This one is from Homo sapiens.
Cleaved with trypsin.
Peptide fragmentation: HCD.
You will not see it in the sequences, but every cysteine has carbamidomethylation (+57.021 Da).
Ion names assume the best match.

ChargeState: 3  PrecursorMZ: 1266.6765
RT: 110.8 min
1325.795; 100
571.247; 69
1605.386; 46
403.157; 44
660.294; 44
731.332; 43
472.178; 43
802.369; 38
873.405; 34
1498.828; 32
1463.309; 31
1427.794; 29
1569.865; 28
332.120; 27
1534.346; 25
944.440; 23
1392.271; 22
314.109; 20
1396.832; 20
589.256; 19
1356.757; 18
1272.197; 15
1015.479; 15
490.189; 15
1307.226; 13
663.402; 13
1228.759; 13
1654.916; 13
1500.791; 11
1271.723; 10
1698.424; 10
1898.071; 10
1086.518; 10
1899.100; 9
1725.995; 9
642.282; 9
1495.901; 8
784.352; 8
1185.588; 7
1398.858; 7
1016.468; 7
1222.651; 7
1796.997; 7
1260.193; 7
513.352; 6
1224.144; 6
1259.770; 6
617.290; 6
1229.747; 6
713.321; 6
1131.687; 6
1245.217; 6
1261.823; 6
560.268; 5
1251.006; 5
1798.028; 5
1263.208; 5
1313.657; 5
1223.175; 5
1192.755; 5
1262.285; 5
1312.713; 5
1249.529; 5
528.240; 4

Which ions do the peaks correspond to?
y(4)+ at 513.35 | y(10)+ at 1131.69 | y(12)+ at 1325.80 | y(12)++ at 663.40 | y(13)+ at 1396.83 | y(14)+ at 1495.90 | y(16)+ at 1726.00 | y(18)+ at 1898.07 | y(25)++ at 1307.23 | y(26)++ at 1356.76 | y(27)++ at 1392.27 | y(28)++ at 1427.79 | y(29)++ at 1463.31 | y(30)++ at 1498.83 | y(31)++ at 1534.35 | y(32)++ at 1569.87 | y(33)++ at 1605.39 | y(34)++ at 1654.92 | y(35)++ at 1698.42 | b(4)+ at 332.12 | b(5)+ at 403.16 | b(6)+ at 490.19 | b(7)+ at 589.26 | b(8)+ at 660.29 | b(9)+ at 731.33 | b(10)+ at 802.37 | b(11)+ at 873.41 | b(12)+ at 944.44 | b(13)+ at 1015.48 | b(14)+ at 1086.52 | b(15)+ at 1185.59 | b(4)-H2O+ at 314.11 | b(6)-H2O+ at 472.18 | b(7)-H2O+ at 571.25 | b(8)-H2O+ at 642.28 | b(9)-H2O+ at 713.32 | b(10)-H2O+ at 784.35

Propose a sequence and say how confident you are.
[Carbamyl]-GSSGASVAAAAAAAVAVVESMVTATEVAPPPPPVEVPIRK (confident, 99%)

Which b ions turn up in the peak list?
b4, b5, b6, b7, b8, b9, b10, b11, b12, b13, b14 and b15.

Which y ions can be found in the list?
y4, y10, y12, y13, y14, y16, y18, y25, y26, y27, y28, y29, y30, y31, y32, y33, y34 and y35.